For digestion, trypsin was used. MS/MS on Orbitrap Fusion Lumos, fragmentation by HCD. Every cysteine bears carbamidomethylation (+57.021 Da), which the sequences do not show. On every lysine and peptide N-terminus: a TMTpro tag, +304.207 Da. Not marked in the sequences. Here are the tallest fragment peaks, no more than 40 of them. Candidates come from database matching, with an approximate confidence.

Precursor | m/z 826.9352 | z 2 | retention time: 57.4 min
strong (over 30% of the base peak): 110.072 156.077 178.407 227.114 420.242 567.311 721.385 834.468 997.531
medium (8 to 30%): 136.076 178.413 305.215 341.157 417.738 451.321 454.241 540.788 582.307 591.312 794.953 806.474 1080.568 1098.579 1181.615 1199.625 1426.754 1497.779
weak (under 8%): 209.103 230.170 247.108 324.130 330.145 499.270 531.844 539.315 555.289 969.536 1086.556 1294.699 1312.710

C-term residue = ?
H, that is, histidine.

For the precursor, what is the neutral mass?
(m/z − 1.00728) × 2 = 1651.856 Da.

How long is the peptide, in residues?
Number of residues: 12.

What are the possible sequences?
DFPGIYTTINAH, probability 99%

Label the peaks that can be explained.
y1 at 156.077, b5 at 834.468, b4 at 721.385, b1 at 420.242, b2 at 567.311, b6 at 997.531, Imm-H at 110.072, y2 at 227.114, y3 at 341.157, b8-H2O at 1181.615, Imm-Y at 136.076, a5 at 806.474, b8 at 1199.625, b7 at 1098.579, b10 at 1426.754, b7-H2O at 1080.568, b11 at 1497.779, y4 at 454.241, tag ion at 305.215, a2 at 539.315, y2-H2O at 209.103, y3-NH3 at 324.130, y5 at 555.289, b9 at 1312.710, b9-H2O at 1294.699, a6 at 969.536, y10 at 1086.556